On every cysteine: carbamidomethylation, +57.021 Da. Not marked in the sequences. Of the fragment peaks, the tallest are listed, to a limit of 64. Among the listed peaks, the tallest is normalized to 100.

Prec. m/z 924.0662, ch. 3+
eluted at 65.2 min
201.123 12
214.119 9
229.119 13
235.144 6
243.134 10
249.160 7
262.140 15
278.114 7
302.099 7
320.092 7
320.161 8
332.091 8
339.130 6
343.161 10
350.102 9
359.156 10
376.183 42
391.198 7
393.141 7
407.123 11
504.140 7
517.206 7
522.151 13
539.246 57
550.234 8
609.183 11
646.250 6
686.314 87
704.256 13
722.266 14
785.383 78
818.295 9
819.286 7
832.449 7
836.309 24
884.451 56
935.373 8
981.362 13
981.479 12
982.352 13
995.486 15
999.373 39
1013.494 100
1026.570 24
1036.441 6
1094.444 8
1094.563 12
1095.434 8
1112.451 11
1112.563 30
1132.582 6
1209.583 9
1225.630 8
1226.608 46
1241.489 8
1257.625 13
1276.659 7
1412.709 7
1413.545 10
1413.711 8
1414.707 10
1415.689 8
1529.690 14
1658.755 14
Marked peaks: internal SL 201.123; internal NV 214.119; internal VE 229.119; internal LE 243.134; y2 262.140; internal NY 278.114; internal EDG 302.099; internal M(+15.99)GD 320.092; b3-H2O 332.091; internal NVE 343.161; b3 350.102; y3-NH3 359.156; y3 376.183; internal LNY 391.198; internal YND 393.141; b4 407.123; b5-H2O 504.140; b5 522.151; y4 539.246; b6 609.183; y5 686.314; b7-H2O 704.256; b7 722.266; y6 785.383; b8-H2O 818.295; b8-NH3 819.286; b8 836.309; y7 884.451; b9-CH4SO 935.373; b9-H2O 981.362; b9-NH3 982.352; y8-H2O 995.486; b9 999.373; y8 1013.494; b10-H2O 1094.444; b10-NH3 1095.434; b10 1112.451; y9 1112.563; y10-NH3 1209.583; y10 1226.608; b11 1241.489; b13 1413.545; y13 1529.690
Sequences that fit:
1. DSM(+15.99)GDSLNYLEDGMNVEVVFYNDK - very high
Monoisotopic mass: 2769.1786 Da
Precursor mass error: -0.7 ppm
Bonds covered: 19 of 23
Organism: Cupriavidus necator

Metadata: In terms of species, the sample is from Cupriavidus necator H16. Conditions of this sample: strain: H16 (DSM 428); genome: GCA_000009285.2; material: whole cells; setting: chemostat steady state; medium: minimal medium, ammonium limitation (fructose carbon source); dilution rate: 0.25 per hour. The digestion used trypsin. Measured on Q Exactive HF (HCD).